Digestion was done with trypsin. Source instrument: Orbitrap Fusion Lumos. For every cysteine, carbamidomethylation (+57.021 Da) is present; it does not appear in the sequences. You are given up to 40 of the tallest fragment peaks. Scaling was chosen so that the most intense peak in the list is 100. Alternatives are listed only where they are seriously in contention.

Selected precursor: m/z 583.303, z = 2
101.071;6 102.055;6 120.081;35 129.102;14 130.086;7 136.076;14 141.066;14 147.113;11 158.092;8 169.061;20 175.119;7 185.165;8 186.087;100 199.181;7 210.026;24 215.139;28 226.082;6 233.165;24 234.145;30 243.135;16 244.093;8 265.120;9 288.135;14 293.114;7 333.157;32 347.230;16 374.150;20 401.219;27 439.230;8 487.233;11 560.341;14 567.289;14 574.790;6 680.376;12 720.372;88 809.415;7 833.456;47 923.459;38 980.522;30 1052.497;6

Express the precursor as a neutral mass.
First m/z − 1.00728, then × 2: 1164.591 Da.

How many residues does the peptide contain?
10 amino acid residues.

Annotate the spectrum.
147.113 -> y1 | 234.145 -> y2 | 347.230 -> y3 | 560.341 -> y5 | 720.372 -> y6 | 833.456 -> y7 | 980.522 -> y8 | 186.087 -> b2 | 333.157 -> b3 | 129.102 -> y1-H2O | 130.086 -> y1-NH3 | 169.061 -> b2-NH3 | 158.092 -> a2 | 574.790 -> precursor-NH3²⁺ | 374.150 -> internal CNV | 487.233 -> internal ICNV | 120.081 -> F immonium

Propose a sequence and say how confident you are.
ANFICNVLSK
How sure: firm
Lower-ranked matches: none close

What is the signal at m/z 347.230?
The peak at m/z 347.230 comes from y3, that is, the last 3 residues (LSK), charge 1+.

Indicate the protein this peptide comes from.
Protein ELYS (ahctf1, Q5U249), residues 1048 to 1057 (shared; other genes: 5).

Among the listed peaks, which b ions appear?
b2 and b3.